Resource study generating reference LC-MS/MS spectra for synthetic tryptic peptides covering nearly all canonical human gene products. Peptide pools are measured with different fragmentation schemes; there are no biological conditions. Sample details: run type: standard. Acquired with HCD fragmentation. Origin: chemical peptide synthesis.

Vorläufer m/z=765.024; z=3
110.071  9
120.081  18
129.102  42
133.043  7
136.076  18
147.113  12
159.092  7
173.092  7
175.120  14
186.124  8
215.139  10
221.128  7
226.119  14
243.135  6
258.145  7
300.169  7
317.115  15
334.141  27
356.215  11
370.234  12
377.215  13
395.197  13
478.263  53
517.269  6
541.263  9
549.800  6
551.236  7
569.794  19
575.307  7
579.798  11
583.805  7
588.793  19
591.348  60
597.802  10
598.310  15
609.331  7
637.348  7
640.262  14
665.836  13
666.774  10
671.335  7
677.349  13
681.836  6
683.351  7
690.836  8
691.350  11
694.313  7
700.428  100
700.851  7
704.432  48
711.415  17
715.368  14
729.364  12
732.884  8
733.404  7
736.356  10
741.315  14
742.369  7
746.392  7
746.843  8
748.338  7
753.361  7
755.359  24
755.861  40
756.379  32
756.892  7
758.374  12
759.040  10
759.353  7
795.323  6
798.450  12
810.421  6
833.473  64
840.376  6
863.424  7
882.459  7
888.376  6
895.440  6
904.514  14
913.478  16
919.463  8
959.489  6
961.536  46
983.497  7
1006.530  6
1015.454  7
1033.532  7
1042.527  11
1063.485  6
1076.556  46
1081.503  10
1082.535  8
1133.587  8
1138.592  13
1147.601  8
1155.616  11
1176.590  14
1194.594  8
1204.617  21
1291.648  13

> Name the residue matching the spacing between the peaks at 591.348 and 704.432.
The spacing of 113.084 matches leucine or isoleucine (L/I), whose residue mass is 113.084.

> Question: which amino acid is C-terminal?
Arginine (R)

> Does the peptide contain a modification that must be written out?
Yes, this peptide has carbamidomethylation on C4.

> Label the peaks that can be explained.
120.081: F immonium, 133.043: C(cam) immonium, 136.076: Y immonium, 175.120: y1+, 377.215: y3+, 478.263: y4+, 591.348: y5+, 640.262: b5+, 666.774: b12++, 704.432: y6+, 741.315: b6+, 759.353: prec-NH3+++, 795.323: b15++, 833.473: y7+, 888.376: b7+, 904.514: y8+, 961.536: y9+, 1076.556: y10+, 1081.503: y20++, 1147.601: y11+, 1204.617: y12+, 1291.648: y13+

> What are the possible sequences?
MGKC[Carbamidomethyl]YTFNSGADGAELLTTTR
ID confidence: 99%